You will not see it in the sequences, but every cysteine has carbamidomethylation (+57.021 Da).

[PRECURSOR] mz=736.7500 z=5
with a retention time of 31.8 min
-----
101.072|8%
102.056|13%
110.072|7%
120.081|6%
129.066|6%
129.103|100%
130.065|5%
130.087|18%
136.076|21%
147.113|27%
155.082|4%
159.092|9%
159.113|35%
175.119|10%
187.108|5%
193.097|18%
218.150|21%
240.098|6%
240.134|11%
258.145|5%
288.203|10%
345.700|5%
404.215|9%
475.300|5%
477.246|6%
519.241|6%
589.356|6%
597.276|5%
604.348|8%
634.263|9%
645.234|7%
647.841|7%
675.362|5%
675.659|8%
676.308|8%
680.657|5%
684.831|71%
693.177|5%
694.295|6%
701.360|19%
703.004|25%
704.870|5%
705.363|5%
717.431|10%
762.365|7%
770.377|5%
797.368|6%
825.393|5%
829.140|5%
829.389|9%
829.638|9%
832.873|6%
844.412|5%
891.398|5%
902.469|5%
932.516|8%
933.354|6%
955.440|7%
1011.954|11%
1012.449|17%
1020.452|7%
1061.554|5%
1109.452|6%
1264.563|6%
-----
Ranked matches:
1. GYKQQLVEKLQGERKEADGEQ[Deamidated]DEEEKDDGEAK [speculative, 30%]
2. GYKQQLVEKLQ[Deamidated]GERKEADGEQDEEEKDDGEAK [speculative, 25%]
3. GYKQQ[Deamidated]LVEKLQGERKEADGEQDEEEKDDGEAK [speculative, 25%]
4. GYKQQLVEKLQGERKEADGEQDEEEKDDGEAK via the M+1 peak [speculative, 5%]
Protein: Cell division cycle and apoptosis regulator protein 1 (CCAR1, Q8IX12); Residues: 592-623; Taxon: Homo sapiens
Explained peaks, assuming the first: 101.072: immonium Q, 102.056: immonium E, 129.103: y1-H2O, 130.087: y1-NH3, 136.076: immonium Y, 147.113: y1, 193.097: a2, 218.150: y2, 404.215: y4, 477.246: b4, 519.241: y5, 634.263: y6, 701.360: b6-NH3, 762.365: y7, 844.412: b22 3+, 891.398: y8, 1020.452: y9

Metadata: organism=Homo sapiens. Protease for the digest: trypsin. Spectra were acquired by HCD fragmentation.